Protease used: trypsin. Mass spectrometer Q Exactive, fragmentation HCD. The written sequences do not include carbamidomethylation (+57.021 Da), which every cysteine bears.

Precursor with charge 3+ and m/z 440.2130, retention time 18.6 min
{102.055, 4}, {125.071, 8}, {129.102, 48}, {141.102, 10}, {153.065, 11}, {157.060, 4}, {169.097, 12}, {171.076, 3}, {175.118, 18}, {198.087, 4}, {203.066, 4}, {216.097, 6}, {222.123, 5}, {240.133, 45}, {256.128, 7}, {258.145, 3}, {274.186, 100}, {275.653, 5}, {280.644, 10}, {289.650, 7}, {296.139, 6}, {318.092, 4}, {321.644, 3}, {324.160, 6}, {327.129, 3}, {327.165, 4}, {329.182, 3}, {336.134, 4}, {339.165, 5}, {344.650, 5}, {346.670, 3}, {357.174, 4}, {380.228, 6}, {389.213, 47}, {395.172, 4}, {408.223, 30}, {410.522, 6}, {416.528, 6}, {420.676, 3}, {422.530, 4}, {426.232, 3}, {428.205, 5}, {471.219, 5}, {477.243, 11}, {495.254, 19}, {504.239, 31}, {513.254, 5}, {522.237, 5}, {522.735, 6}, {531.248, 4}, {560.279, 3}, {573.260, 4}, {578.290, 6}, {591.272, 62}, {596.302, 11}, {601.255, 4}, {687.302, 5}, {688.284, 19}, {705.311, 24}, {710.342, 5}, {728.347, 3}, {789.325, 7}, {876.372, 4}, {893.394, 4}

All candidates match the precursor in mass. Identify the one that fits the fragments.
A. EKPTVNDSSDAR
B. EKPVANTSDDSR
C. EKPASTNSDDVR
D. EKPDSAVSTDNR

Selected: C, EKPASTNSDDVR.

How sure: secure
Assigned peaks: 274.19 [y2], 591.27 [y5], 389.21 [y3], 240.13 [b2-18], 504.24 [y4], 408.22 [b4-18], 705.31 [y6], 688.28 [y6-17], 495.25 [b5-18], 175.12 [y1], 169.10 [b3-18(2+)], 596.30 [b6-18], 256.13 [internal-PAS], 216.10 [internal-TN], 296.14 [y5(2+)], 522.74 [y10-17(2+)], 710.34 [b7-18], 522.24 [y10-18(2+)], 344.65 [y6-17(2+)], 687.30 [y6-18], 471.22 [internal-PASTN], 395.17 [y7-17(2+)], 573.26 [y5-18], 876.37 [y8-17], 531.25 [y10(2+)], 198.09 [internal-TN-18], 893.39 [y8], 203.07 [internal-SD], 318.09 [internal-SDD], 357.17 [internal-PAST], 102.06 [a1], 426.23 [b4], 258.15 [b2]